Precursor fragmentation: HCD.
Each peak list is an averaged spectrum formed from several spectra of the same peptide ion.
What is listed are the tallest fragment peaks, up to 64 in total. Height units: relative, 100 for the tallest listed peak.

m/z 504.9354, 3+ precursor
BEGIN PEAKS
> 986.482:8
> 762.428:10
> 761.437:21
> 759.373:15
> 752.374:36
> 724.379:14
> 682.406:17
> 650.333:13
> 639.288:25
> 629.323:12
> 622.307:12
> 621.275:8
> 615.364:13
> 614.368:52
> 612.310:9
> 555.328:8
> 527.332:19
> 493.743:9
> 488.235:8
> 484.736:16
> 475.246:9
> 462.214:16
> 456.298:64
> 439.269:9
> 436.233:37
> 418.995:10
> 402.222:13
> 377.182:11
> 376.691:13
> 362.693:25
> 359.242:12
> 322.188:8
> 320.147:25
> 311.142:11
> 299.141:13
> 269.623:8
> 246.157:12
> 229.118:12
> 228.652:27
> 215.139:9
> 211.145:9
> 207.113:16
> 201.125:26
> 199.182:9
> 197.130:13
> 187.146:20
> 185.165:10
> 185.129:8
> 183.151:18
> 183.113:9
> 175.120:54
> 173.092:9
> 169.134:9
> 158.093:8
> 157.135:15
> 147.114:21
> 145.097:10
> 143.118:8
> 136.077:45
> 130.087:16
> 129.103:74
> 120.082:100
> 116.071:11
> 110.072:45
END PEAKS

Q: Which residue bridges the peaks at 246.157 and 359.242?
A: The match is leucine or isoleucine (L/I): gap 113.085, residue mass 113.084.

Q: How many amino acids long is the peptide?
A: 13 residues long.

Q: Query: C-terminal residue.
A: That is arginine (R).

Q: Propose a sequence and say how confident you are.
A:
1. [Acetyl]-SHRDTLFSAPIAR [very high, 99%]

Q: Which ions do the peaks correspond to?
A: 175.120 = y1, 246.157 = y2, 359.242 = y3, 456.298 = y4, 228.652 = y4^2+, 527.332 = y5, 614.368 = y6, 761.437 = y7, 269.623 = b4^2+, 639.288 = b5, 320.147 = b5^2+, 752.374 = b6, 376.691 = b6^2+, 986.482 = b8, 493.743 = b8^2+, 158.093 = y1-NH3, 439.269 = y4-NH3, 621.275 = b5-H2O, 311.142 = b5-H2O^2+, 484.736 = b8-H2O^2+, 724.379 = a6, 157.135 = internal-IA-CO, 183.151 = internal-PI-CO, 185.129 = internal-IA, 187.146 = internal-TL-CO, 197.130 = internal-TL-H2O, 211.145 = internal-PI, 215.139 = internal-TL, 110.072 = H immonium, 120.082 = F immonium, 615.364 = y6 13C, 762.428 = y7 13C